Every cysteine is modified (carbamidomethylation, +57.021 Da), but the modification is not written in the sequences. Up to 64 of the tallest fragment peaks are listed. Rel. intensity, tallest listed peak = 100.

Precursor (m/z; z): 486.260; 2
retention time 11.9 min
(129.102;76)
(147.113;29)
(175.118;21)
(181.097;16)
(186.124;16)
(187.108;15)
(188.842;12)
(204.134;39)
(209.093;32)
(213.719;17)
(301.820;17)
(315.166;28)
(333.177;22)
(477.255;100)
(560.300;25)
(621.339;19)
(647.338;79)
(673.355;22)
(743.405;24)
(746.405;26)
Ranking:
- QPVSGAVEGK (95%)
Mods: none
Molecular formula: C41H70N12O15
Cleavages seen: 6 of 9
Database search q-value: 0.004
Taxon: Homo sapiens
Assignments: y1-H2O at 129.102; y1 at 147.113; y2-H2O at 186.124; y2-NH3 at 187.108; y2 at 204.134; b2-NH3 at 209.093; y3-H2O at 315.166; y3 at 333.177; parent-H2O^2 at 477.255; y6 at 560.300; b7-H2O at 621.339; y7 at 647.338; y8 at 746.405

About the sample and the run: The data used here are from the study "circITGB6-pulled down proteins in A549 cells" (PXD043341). Species sampled: Homo sapiens. Sample details: strain: A549; material: cell lysate pull-down eluate. Proteins were cut into peptides with trypsin. The peptide ions were fragmented by HCD; the mass spectrometer was Q Exactive.